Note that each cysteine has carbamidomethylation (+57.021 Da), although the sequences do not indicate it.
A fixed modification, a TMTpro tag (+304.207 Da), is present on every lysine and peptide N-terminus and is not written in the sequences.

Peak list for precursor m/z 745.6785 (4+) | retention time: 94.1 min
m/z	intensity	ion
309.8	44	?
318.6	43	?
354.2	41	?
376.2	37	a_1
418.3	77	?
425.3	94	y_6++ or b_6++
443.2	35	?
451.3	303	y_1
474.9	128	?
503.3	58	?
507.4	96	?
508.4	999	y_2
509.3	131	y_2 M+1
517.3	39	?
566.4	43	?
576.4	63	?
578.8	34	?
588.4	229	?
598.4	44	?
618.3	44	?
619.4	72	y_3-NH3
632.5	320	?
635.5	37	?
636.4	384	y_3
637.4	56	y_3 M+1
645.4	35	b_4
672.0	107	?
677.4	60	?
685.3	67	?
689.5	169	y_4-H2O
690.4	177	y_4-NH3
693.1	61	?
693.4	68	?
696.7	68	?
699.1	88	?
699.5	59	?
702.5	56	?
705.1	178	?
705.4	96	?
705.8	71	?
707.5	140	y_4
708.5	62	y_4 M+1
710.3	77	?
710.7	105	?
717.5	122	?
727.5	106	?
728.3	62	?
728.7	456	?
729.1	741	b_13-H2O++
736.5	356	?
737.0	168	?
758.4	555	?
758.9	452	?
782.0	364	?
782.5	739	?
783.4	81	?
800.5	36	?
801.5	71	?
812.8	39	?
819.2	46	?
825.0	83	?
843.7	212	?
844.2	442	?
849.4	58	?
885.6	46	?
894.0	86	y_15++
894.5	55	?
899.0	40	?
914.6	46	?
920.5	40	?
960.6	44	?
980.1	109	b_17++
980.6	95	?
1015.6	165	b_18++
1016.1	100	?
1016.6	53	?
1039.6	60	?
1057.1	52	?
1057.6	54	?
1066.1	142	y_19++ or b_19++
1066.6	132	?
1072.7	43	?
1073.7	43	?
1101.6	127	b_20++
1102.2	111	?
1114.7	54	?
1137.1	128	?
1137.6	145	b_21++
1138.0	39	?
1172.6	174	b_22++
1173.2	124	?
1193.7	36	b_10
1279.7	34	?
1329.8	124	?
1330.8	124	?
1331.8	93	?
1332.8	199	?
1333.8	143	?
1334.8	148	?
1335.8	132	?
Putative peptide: VGALGFVGSTPIAAHIYATAAAQGK (0.98)
Molecular formula: C124[13C]14H221N31[15N]4O37
Bond coverage: 9 of 24
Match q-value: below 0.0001
Protein: methylmalonate-semialdehyde dehydrogenase (CoA acylating) (KY5_7614, A0A291QM61)
Location: 219-243
Organism: Streptomyces formicae
Residues the ladder does not order: V1-L4, G5-T10, P11-Y17, T19-A20

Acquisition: Biological source: Streptomyces formicae. The peptides come from proteins digested with trypsin. MS/MS on Orbitrap Eclipse, fragmentation by CID. Fragment m/z values are accurate only to about 0.5.